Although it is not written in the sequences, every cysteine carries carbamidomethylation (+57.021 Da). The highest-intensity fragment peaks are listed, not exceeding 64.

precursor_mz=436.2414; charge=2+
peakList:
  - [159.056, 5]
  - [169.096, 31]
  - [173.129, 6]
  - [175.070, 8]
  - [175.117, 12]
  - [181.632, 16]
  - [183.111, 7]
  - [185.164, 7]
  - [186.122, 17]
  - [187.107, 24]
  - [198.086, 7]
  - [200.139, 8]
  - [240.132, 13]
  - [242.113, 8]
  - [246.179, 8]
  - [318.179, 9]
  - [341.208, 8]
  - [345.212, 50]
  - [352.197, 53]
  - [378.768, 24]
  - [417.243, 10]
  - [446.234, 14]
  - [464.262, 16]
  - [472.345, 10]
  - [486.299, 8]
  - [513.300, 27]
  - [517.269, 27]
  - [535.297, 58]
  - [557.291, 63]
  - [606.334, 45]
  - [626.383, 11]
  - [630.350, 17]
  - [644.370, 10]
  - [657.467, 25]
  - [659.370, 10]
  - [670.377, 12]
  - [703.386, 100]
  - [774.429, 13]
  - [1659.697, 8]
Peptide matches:
  PAPAAAFAR [0.99]
Elemental formula: C40H62N12O10 | Explained intensity: 42% | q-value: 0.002 | Measured neutral mass: 870.468 Da | Order not shown by the fragments: A6-A8
Peak labels: 169.10 (b2), 175.12 (y1), 240.13 (int(APA)), 352.20 (y7++), 464.26 (y4), 535.30 (y5), 606.33 (y6), 703.39 (y7), 774.43 (y8)

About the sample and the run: Sample organism: Saccharomyces cerevisiae. Vacuole isolation from stationary-phase cells; digestion with the Preomics iST kit; label-free DDA on an Orbitrap Eclipse with FAIMS (-45/-65 V); Proteome Discoverer search against UniProt yeast, 1% FDR. The sample: strain: BY4741; material: isolated vacuoles; genotype: vps35 deletion; time: stationary phase. Peptides were produced with trypsin as the protease. Fragmentation: HCD; instrument: Orbitrap Eclipse.